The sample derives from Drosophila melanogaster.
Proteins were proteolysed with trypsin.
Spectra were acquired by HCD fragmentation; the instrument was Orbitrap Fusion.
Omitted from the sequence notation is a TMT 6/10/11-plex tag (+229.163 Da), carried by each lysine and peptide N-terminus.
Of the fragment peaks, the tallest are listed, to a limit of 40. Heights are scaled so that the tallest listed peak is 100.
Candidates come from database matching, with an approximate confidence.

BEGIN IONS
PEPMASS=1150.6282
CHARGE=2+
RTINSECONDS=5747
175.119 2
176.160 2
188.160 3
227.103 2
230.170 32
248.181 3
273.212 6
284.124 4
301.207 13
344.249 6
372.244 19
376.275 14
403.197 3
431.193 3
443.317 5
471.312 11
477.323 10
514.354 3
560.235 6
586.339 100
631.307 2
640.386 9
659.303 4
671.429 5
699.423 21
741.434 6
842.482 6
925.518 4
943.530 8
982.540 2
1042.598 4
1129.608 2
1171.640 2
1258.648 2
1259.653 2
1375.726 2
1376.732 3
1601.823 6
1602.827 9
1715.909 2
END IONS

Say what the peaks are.
* 376.28 = y1
* 477.32 = y2
* 640.39 = y3
* 741.43 = y4
* 842.48 = y5
* 943.53 = y6
* 1042.60 = y7
* 1171.64 = y8
* 1375.73 = y10
* 1601.82 = y12
* 301.21 = b1
* 372.24 = b2
* 471.31 = b3
* 586.34 = b4
* 699.42 = b5
* 925.52 = b7
* 982.54 = b8
* 1129.61 = b9
* 1258.65 = b10
* 273.21 = a1
* 344.25 = a2
* 443.32 = a3
* 671.43 = a5
* 227.10 = int PE
* 284.12 = int PEG
* 431.19 = int PEGF
* 560.24 = int PEGFE
* 659.30 = int PEGFEV
* 230.17 = whole tag
* 1259.65 = b10 isotope
* 1376.73 = y10 isotope
* 1602.83 = y12 isotope

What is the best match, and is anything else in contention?
AAVDIPEGFEVTTTYTK
Posterior probability: 99%

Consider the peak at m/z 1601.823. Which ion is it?
The m/z 1601.823 peak is y12, meaning the last 12 residues (PEGFEVTTTYTK), charge 1+.